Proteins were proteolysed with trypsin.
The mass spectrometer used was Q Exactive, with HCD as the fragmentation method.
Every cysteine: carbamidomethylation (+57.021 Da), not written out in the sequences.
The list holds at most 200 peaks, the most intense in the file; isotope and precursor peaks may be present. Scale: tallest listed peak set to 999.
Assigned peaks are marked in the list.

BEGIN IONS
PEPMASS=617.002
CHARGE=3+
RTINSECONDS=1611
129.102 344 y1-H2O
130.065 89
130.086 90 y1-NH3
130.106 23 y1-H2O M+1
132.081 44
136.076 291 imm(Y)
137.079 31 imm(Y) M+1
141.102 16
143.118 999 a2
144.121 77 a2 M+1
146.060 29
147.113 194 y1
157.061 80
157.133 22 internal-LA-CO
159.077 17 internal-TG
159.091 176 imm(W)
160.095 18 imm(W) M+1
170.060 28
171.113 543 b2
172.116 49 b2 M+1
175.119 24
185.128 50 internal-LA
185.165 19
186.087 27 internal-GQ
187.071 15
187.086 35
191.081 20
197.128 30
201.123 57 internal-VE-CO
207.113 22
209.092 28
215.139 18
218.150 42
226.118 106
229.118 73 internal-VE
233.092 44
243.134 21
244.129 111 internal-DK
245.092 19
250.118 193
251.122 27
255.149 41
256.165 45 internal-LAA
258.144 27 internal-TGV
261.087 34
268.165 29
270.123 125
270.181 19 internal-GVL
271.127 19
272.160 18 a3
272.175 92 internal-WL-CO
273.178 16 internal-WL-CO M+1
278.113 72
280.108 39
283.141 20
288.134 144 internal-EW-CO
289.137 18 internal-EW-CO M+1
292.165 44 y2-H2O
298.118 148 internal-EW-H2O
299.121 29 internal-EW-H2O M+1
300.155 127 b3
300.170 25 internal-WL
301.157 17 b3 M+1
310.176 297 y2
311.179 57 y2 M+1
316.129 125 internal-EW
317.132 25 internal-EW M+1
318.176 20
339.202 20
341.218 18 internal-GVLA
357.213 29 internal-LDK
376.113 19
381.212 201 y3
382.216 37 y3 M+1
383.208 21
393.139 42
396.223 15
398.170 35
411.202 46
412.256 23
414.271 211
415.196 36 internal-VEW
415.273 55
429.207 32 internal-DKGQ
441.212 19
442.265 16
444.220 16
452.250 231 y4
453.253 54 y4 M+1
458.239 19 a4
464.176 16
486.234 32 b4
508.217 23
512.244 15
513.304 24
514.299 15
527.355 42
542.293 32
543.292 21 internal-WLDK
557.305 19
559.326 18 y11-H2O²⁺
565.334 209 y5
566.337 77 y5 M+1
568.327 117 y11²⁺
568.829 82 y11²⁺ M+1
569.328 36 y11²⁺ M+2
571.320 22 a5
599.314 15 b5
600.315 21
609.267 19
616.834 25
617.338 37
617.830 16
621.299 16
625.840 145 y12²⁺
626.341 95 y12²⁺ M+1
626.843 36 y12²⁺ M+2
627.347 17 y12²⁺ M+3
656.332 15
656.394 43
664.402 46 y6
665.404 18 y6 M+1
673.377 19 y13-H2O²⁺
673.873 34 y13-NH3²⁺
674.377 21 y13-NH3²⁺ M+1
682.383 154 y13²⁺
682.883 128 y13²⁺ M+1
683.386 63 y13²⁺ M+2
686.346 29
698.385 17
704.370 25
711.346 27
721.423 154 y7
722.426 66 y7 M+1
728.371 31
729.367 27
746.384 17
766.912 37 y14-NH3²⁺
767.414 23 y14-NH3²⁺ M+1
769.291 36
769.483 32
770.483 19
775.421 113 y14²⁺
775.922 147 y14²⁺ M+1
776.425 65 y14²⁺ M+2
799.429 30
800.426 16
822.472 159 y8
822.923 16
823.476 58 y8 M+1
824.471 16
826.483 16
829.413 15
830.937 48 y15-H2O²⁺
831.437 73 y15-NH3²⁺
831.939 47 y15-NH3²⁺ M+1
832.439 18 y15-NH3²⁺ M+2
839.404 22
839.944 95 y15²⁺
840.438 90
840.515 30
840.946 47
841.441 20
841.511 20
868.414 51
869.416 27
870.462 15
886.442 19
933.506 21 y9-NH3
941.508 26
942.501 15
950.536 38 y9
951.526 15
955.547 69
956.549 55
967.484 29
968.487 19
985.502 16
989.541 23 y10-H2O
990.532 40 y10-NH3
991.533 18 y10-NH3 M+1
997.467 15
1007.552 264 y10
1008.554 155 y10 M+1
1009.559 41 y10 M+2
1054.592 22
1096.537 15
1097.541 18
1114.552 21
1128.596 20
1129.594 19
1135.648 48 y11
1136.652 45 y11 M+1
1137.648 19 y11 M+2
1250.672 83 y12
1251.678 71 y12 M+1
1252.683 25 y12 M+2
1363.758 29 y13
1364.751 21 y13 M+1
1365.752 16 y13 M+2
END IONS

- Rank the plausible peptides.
  AVEWLDKGQTGVLAAYK (prob. 0.99)

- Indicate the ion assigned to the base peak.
  m/z 143.118 = a2; the first 2 residues (AV), charge 1+, minus CO.

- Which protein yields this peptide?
  6-phosphofructokinase 1 (Phosphofructokinase 1)(Phosphohexokinase 1) (ATP-PFK) (COPRO5265_0860, B5Y8V1, Coprothermobacter proteolyticus), residues 295 to 311.